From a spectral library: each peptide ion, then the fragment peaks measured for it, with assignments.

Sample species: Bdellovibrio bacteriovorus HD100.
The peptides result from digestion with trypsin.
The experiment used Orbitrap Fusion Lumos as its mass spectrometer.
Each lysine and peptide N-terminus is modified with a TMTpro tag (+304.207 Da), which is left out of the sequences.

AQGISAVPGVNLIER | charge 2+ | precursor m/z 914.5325
- 1672.941,100
- 897.513,44 [y(8)]
- 931.551,37 [b(7)]
- 1670.934,32
- 1154.651,24 [y(11)]
- 376.251,22 [b(1)]
- 832.482,20 [b(6)]
- 1324.756,20 [y(13)]
- 226.818,18
- 1452.814,17 [y(14)]
- 674.415,14 [b(4)]
- 504.310,13 [b(2)]
- 1598.901,12
- 561.331,12 [b(3)]
- 175.119,9 [y(1)]
- 1067.619,9 [y(10)]
- 1655.923,9
- 880.486,8 [y(8)-NH3]
- 761.446,8 [b(5)]
- 906.017,8 [precursor-NH3 2+]
- 996.583,8 [y(9)]
- 230.170,7
- 646.418,7 [a(4)]
- 305.214,7 [intact tag]
- 1267.730,7 [y(12)]
- 348.256,6 [a(1)]
- 1523.863,6
- 368.192,6 [PGVN internal]
- 481.277,6 [PGVNL internal]
- 1700.921,5
- 814.474,5 [b(6)-H2O]
- 1654.922,5
- 1435.795,5 [y(14)-NH3]
- 1666.916,4
- 905.533,4 [precursor-H2O 2+]
- 743.437,4 [y(6)]
- 1653.921,4
- 903.556,3 [a(7)]
- 407.741,3
- 723.402,2
- 226.834,2
- 644.370,2 [y(5)]
- 476.314,2 [a(2)]
- 466.280,2
- 837.480,2
- 304.161,2 [y(2)]
- 453.281,2
- 530.329,2 [y(4)]
- 451.320,2
- 464.252,2
- 594.360,2 [PGVNLI internal]
- 400.220,2 [y(3)-NH3]
- 1580.883,2
- 804.490,2 [a(6)]
- 627.347,2 [y(5)-NH3]
- 1434.797,1 [y(14)-H2O]
- 745.445,1
- 893.528,1
- 776.430,1
- 800.458,1 [y(7)]
- 1299.764,1
- 1184.693,1 [b(10)]
- 254.149,1 [VPG internal]
- 1775.746,1
Confidence in the match: near certain, 99%

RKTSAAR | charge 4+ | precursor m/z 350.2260
- 413.255,100
- 412.921,90
- 538.309,70
- 414.926,56
- 542.318,48
- 175.119,40 [y(1)]
- 544.331,37
- 404.225,34 [y(4)]
- 305.214,32 [intact tag]
- 529.796,29
- 552.809,27
- 226.828,27
- 505.273,22 [y(5)]
- 407.247,18
- 409.251,18
- 317.194,15 [y(3)]
- 375.586,15
- 322.241,14
- 388.288,12
- 246.157,12 [y(2)]
- 226.812,12
- 389.577,10
- 361.238,9 [b(4) 3+]
- 289.213,8
- 745.400,8
- 229.131,6 [y(2)-NH3]
- 902.506,6
- 231.162,5 [b(1) 2+]
- 776.441,5
- 1416.935,4
- 838.488,4
- 909.534,4
- 243.388,4
- 260.200,4
- 640.859,4
- 234.448,4
- 821.496,3
Confidence in the match: near certain, 99%

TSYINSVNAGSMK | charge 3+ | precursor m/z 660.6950
- 656.356,100 [b(3)]
- 769.440,76 [b(4)]
- 451.319,61 [y(1)]
- 726.413,57 [y(4)]
- 582.360,37 [y(2)]
- 952.504,36 [b(6)-H2O]
- 476.756,34
- 911.491,28 [y(6)]
- 669.391,26 [y(3)]
- 883.483,26 [b(5)]
- 970.515,24 [b(6)]
- 797.450,22 [y(5)]
- 485.761,19
- 493.293,19 [b(2)]
- 627.835,14
- 1164.676,13
- 226.822,13
- 638.346,13 [b(3)-H2O]
- 385.224,12
- 628.364,11 [a(3)]
- 741.443,8 [a(4)]
- 406.261,8 [b(1)]
- 305.214,8 [intact tag]
- 894.463,7 [y(6)-NH3]
- 475.282,7 [b(2)-H2O]
- 228.134,6 [IN internal]
- 230.170,6
- 1069.587,6 [b(7)]
- 297.155,6
- 708.404,6 [y(4)-H2O]
- 655.352,6
- 512.784,6
- 202.082,6 [NS internal]
- 1051.569,5 [b(7)-H2O]
- 1158.661,5
- 1160.663,5
- 942.518,5 [a(6)]
- 442.245,4 [y(10) 3+]
- 388.287,4
- 526.290,4
- 768.436,4
- 301.149,4 [NSV internal]
- 214.118,3 [VN internal]
- 893.483,3 [y(6)-H2O]
- 283.139,3 [NSV-H2O internal]
- 876.456,3
- 512.291,3
- 256.129,3
- 855.488,3 [a(5)]
- 233.180,3
- 354.705,2 [y(4)-H2O 2+]
- 807.433,2
- 725.409,2
- 319.676,2
- 910.522,2
- 369.212,2
- 581.358,2
- 526.785,2
- 910.032,2
- 503.780,2
- 922.461,2
- 1183.632,2 [b(8)]
- 330.140,2 [NAGS internal]
- 328.681,2
Confidence in the match: near certain, 99%

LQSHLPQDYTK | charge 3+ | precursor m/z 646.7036
- 614.863,100
- 371.730,79
- 633.389,65 [b(3)]
- 770.447,59 [b(4)]
- 385.727,53 [b(4) 2+]
- 451.320,46 [y(1)]
- 1055.567,43 [y(6)]
- 830.457,41 [y(4)]
- 552.367,36 [y(2)]
- 546.357,35 [b(2)]
- 715.430,34 [y(3)]
- 110.071,32 [immonium H]
- 418.298,31 [b(1)]
- 533.326,30
- 742.454,26 [a(4)]
- 1073.599,25
- 341.145,25 [PQD internal]
- 528.288,24 [y(6) 2+]
- 1137.615,23
- 883.532,21 [b(5)]
- 619.372,18
- 226.825,18
- 376.722,18 [b(4)-H2O 2+]
- 615.376,17 [b(3)-H2O]
- 226.118,16 [PQ internal]
- 1069.579,13
- 305.214,13 [intact tag]
- 891.960,12
- 752.437,11 [b(4)-H2O]
- 230.170,11
- 941.491,11 [y(5)-NH3]
- 442.269,10 [b(5) 2+]
- 855.540,10 [a(5)]
- 362.725,10
- 571.842,10
- 1133.589,10
- 519.774,10 [y(6)-NH3 2+]
- 1067.584,10
- 323.225,9
- 1071.599,9
- 1131.606,9
- 1135.621,8
- 390.304,8 [a(1)]
- 532.324,8
- 614.367,8
- 958.513,8 [y(5)]
- 890.959,7
- 428.271,7
- 470.757,7 [y(5)-H2O 2+]
- 504.209,7 [PQDY internal]
- 888.963,7
- 576.368,5
- 476.214,5
- 1626.804,4
- 435.326,4
- 751.359,3
- 940.501,3 [y(5)-H2O]
- 1623.822,3
- 1130.613,3
- 1037.556,3 [y(6)-H2O]
- 244.092,3 [QD internal]
- 999.554,3
- 232.177,3
- 465.808,3
Confidence in the match: near certain, 99%

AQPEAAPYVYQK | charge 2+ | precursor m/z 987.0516
- 226.822,100
- 504.309,50 [b(2)]
- 872.479,33 [b(6)]
- 1102.624,29 [y(6) 13C]
- 376.251,27 [b(1)]
- 1101.618,25 [y(6)]
- 742.442,24 [y(3)]
- 801.441,18 [b(5)]
- 451.322,17 [y(1)]
- 1818.983,16
- 1470.802,15
- 1173.669,12
- 579.378,11 [y(2)]
- 730.404,11 [b(4)]
- 841.509,9 [y(4)]
- 1812.959,9
- 305.214,9 [intact tag]
- 979.041,9 [precursor-NH3 2+ 13C]
- 348.256,8 [a(1)]
- 1232.666,7
- 1172.657,7 [y(7)]
- 1469.792,7 [y(10)]
- 476.316,7 [a(2)]
- 1244.710,6
- 230.169,6
- 360.192,5 [PYV internal]
- 298.140,5 [PEA internal]
- 941.494,5
- 562.350,5 [y(2)-NH3]
- 1577.440,5
- 978.544,5 [precursor-NH3 2+]
- 233.179,5
- 253.460,5
- 1521.499,5
- 1156.045,4
- 294.417,4
- 638.413,4
- 1025.515,4
- 466.762,4
- 246.099,4
- 237.378,4
Confidence in the match: near certain, 99%